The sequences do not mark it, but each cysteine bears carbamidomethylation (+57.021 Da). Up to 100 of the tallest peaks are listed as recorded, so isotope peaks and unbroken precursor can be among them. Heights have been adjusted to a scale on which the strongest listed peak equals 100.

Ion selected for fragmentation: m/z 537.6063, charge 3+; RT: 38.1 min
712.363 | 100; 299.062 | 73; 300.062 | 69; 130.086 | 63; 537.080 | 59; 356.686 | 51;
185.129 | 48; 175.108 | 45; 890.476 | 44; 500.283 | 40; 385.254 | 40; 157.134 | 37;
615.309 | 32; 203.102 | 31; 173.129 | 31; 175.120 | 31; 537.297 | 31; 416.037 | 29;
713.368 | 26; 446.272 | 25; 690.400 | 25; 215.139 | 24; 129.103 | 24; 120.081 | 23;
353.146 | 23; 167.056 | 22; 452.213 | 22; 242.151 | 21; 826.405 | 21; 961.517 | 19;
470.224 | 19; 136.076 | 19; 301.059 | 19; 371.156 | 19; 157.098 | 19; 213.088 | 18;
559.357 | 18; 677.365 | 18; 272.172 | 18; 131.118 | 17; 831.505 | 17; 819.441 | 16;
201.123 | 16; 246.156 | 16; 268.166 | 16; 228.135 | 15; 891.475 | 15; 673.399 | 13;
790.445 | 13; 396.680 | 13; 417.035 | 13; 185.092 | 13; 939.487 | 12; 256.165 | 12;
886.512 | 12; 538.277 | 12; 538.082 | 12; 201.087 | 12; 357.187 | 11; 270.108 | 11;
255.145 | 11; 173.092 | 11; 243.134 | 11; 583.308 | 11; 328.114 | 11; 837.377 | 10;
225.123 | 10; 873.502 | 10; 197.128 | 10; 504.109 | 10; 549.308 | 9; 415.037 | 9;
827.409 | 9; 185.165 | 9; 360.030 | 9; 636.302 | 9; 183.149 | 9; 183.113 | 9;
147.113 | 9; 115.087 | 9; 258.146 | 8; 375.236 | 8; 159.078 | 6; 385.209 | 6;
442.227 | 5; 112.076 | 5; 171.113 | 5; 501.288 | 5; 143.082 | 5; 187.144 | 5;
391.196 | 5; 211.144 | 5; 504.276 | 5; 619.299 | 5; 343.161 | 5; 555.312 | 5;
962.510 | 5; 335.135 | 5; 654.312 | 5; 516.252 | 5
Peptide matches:
* TTPDGTVLNPDDLPR (0.99)
PTMs: none
Calculated monoisotopic mass: 1609.7948 Da
Mass error: +1.4 ppm
Bonds covered: 9 of 14
Source protein: Porin (MXAN_5855, Q1D031)
Position in protein: 203-217
Precursor neutral mass: 1609.797 Da
Stretches of unproven order: P3-V7
Interpreted peaks:
175.11,a2
175.12,y1
185.09,b2-H2O
203.10,b2
255.15,y2-NH3
258.15,internal-GTV
270.11,internal-PDG
272.17,y2
328.11,internal-PDD
356.69,y6++
357.19,y6++ isotope
371.16,internal-TPDG
385.25,y3
470.22,internal-PDGTV
500.28,y4
501.29,y4 isotope
583.31,internal-PDGTVL
615.31,y5
654.31,b7-H2O
712.36,y6
713.37,y6 isotope
826.41,y7
827.41,y7 isotope
939.49,y8

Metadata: The sample was taken from Myxococcus xanthus DK 1622. Recorded for this sample: strain: DK1622 derivative. Digestion: trypsin. MS/MS acquired on Q Exactive.